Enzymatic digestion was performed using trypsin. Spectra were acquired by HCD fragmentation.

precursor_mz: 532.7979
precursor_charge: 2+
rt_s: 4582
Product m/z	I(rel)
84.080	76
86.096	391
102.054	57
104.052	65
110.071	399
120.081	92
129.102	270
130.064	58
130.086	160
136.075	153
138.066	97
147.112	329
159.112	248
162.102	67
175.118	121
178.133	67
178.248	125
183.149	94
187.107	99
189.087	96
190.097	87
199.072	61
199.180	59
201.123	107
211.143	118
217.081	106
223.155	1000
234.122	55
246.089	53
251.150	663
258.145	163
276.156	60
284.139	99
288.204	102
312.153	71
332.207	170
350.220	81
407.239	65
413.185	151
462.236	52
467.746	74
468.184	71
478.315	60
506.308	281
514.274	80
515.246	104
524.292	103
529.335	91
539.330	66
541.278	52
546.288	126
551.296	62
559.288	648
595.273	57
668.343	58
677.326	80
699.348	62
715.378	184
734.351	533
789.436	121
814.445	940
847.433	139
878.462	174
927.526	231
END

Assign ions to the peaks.
147.112 -> y1, 276.156 -> y2, 462.236 -> y3, 559.288 -> y4, 715.378 -> y6, 814.445 -> y7, 927.526 -> y8, 251.150 -> b2, 350.220 -> b3, 407.239 -> b4, 506.308 -> b5, 789.436 -> b7, 129.102 -> y1-H2O, 130.086 -> y1-NH3, 258.145 -> y2-H2O, 541.278 -> y4-H2O, 332.207 -> b3-H2O, 223.155 -> a2, 478.315 -> a5, 524.292 -> precursor-NH3 2+, 284.139 -> int(PW), 413.185 -> int(PWE), 84.080 -> K-NH3 immonium, 86.096 -> L/I immonium, 102.054 -> E immonium, 110.071 -> H immonium

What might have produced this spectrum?
- HIVGVPWEK 0.99

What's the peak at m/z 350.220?
The peak at m/z 350.220 comes from b3, that is, the first 3 residues (HIV), charge 1+.

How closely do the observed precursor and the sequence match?
theoretical_mz=532.7980; error=-0.2 ppm.

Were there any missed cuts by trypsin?
No missed cleavages.